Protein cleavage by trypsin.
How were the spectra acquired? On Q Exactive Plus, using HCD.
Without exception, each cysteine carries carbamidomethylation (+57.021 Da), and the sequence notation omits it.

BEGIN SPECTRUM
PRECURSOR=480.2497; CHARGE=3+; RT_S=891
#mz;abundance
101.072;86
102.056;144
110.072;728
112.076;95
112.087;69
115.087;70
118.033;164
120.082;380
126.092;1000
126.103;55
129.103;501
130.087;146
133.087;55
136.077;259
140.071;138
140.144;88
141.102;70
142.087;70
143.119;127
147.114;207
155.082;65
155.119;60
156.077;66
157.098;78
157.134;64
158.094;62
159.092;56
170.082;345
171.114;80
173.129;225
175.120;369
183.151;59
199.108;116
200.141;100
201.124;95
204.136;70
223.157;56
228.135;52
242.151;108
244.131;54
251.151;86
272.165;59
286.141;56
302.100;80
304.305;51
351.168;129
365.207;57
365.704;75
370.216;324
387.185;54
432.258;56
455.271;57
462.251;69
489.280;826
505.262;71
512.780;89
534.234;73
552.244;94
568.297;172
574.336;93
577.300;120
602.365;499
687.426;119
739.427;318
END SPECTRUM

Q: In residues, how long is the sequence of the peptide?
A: The peptide has 13 residues.

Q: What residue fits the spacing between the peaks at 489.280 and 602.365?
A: The gap equals 113.085 and corresponds to leucine or isoleucine (L/I), which has a residue mass of 113.084.

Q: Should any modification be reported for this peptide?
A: Yes. On the peptide: malonylation on K2.

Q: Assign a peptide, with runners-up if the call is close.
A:
* AK[+86.0004]EDGIHIGSAVR | 99%

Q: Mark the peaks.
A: Imm-E at 102.056, Imm-H at 110.072, Imm-R-NH3 at 112.087, y1-NH3 at 158.094, y1 at 175.120, b2 at 286.141, internal EDG at 302.100, y7(2+) at 370.216, a3 at 387.185, y4 at 432.258, y9(2+) at 455.271, y5 at 489.280, y10(2+) at 512.780, y11-H2O(2+) at 568.297, y11(2+) at 577.300, y6 at 602.365, y7 at 739.427

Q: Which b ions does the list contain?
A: b2.

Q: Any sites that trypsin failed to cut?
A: None present.